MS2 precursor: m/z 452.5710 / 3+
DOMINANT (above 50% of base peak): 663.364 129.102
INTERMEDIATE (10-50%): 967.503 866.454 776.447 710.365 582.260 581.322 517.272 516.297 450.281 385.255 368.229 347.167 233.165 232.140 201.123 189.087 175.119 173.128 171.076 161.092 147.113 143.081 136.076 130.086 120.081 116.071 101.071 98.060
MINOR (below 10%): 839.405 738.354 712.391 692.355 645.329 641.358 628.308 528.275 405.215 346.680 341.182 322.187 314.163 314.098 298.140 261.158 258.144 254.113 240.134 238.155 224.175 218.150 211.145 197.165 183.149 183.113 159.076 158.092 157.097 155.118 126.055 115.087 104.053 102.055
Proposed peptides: {"STTVTGVEMFRK": 0.99}
Modified residues: none; Mass error: -0.2 ppm; Explained intensity: 36%; Cleavages seen: 8 of 11; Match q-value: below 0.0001; Protein's organism: Priestia megaterium; Observed mass: 1354.691 Da; Residues the ladder does not order: S1-T2, T3-V4, F10-R11
Peak identities: Imm-E (102.055) | Imm-M (104.053) | Imm-F (120.081) | y1-H2O (129.102) | y1-NH3 (130.086) | y1 (147.113) | a2 (161.092) | b2-H2O (171.076) | b2 (189.087) | int. VTG-H2O (240.134) | int. VTG (258.144) | y5-H2O(2+) (346.680) | y6(2+) (405.215) | y3 (450.281) | y4 (581.322) | y5-H2O (692.355) | y5 (710.365) | y7 (866.454) | y8 (967.503)

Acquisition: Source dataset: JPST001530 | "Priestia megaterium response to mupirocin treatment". This sample is of Priestia megaterium NBRC 15308 = ATCC 14581 origin. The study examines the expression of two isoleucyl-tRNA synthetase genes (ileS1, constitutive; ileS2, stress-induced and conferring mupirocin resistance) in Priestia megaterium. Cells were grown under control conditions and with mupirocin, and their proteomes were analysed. Sample details: strain: NBRC 15308 (ATCC 14581). Peptides were generated by digestion with trypsin. Instrument = Q Exactive.